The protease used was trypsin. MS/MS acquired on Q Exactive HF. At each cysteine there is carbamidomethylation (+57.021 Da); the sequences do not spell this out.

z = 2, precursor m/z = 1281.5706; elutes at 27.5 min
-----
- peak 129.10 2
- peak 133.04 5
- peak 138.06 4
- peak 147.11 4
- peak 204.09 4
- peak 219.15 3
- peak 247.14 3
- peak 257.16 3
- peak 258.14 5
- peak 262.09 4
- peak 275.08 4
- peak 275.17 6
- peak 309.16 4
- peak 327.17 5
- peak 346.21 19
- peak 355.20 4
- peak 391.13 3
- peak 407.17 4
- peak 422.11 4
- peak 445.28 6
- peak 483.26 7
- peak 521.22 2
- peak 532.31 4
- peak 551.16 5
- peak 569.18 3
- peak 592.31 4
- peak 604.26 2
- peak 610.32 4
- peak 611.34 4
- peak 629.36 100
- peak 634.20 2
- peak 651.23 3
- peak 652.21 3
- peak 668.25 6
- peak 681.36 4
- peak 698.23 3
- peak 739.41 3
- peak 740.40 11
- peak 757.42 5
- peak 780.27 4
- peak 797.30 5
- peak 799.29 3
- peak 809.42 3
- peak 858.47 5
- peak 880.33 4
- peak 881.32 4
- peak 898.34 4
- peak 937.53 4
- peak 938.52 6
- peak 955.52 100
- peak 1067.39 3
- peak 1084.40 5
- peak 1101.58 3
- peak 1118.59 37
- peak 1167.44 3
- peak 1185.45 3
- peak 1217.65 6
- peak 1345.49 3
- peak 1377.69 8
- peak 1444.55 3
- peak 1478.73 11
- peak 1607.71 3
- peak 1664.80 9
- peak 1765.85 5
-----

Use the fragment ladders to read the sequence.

Precursor neutral mass is 2561.127 Da (m/z 1281.5706, charge state 2+).

y series, reading in from the C-terminus, initial value water plus a proton (19.018):
y1 147.11: +128.09 = K
y2 275.17: +128.06 = Q
y3 346.21: +71.04 = A
y4 445.28: +99.07 = V
y5 532.31: +87.03 = S
y6 629.36: +97.05 = P
y7 757.42: +128.06 = Q
y8 858.47: +101.05 = T
y9 955.52: +97.05 = P
y10 1118.59: +163.07 = Y
y11 1217.65: +99.06 = V
y12 1377.69: +160.04 = C(+57.02)
y13 1478.73: +101.04 = T
y 1664.80: +186.07 = possibly W, or A + D, or E + G
y 1765.85: +101.05 = T
Gap between the last y ion and the whole peptide (MH+): 796.28 = a stretch of undetermined residues

With a proton (1.007) as the starting point, the b ladder from the N-terminus reads:
b2 247.14: +246.13 = possibly F + V
b3 407.17: +160.03 = C(+57.02)
b4 521.22: +114.05 = N
b5 668.25: +147.03 = M(+15.99)
b6 797.30: +129.05 = E
b7 898.34: +101.04 = T
b 1084.40: +186.06 = possibly W, or A + D, or E + G
b 1185.45: +101.05 = T
b 1345.49: +160.04 = C(+57.02)
b 1444.55: +99.06 = V

That gives [246.13 Da]CNM(ox)ET[186.06 Da]TCVYPTQPSVAQK; these steps do not settle the rest.

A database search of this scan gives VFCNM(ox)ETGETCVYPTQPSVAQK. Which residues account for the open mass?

VF weighs 246.137, for the gap of 246.13.
GE weighs 186.064, for the gap of 186.06.
Peptide mass: 2561.124 Da (calculated).

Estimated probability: 0.99
Annotated peaks: y1 147.11; y2 275.17; y3 346.21; y4 445.28; y5 532.31; y6 629.36; y7 757.42; y8 858.47; y9 955.52; y10 1118.59; y11 1217.65; y12 1377.69; y13 1478.73; y15 1664.80; y16 1765.85; b2 247.14; b3 407.17; b4 521.22; b5 668.25; b6 797.30; b7 898.34; b9 1084.40; b10 1185.45; b11 1345.49; b12 1444.55; y1-H2O 129.10; y2-H2O 257.16; y2-NH3 258.14; y6-H2O 611.34; y7-H2O 739.41; y7-NH3 740.40; b5-CH4SO 604.26; b5-NH3 651.23; b6-NH3 780.27; b7-H2O 880.33; b7-NH3 881.32; b9-NH3 1067.39; b10-H2O 1167.44; a2 219.15; int. NM(ox) 262.09; int. CN 275.08; int. PTQ-H2O 309.16; int. PTQ 327.17; int. PSVA 355.20; int. NM(ox)E 391.13; int. PSVAQ 483.26; int. CNM(ox)E 551.16; int. FCNM(ox) 569.18; int. PTQPSV 610.32; C(cam) immonium 133.04